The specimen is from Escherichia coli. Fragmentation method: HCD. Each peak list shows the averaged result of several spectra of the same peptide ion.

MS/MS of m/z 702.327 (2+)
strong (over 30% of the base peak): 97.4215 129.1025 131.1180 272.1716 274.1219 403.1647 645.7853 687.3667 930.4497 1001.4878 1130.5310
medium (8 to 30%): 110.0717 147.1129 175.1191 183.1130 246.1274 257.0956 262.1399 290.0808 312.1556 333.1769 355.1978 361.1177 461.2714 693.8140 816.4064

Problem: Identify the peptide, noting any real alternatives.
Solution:
#1 LC(cam)EANEPEKADK - 0.99

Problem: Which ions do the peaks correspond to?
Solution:
687.3667 → y6
1130.5310 → y10
274.1219 → b2
645.7853 → y11²⁺
1001.4878 → y9
930.4497 → y8
129.1025 → y1-H2O
403.1647 → b3
246.1274 → a2
147.1129 → y1
333.1769 → y3
290.0808 → internal C(cam)E
355.1978 → internal PEK
361.1177 → internal C(cam)EA
262.1399 → y2
816.4064 → y7
461.2714 → y4
693.8140 → parent-NH3²⁺

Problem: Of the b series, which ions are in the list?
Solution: b2 and b3.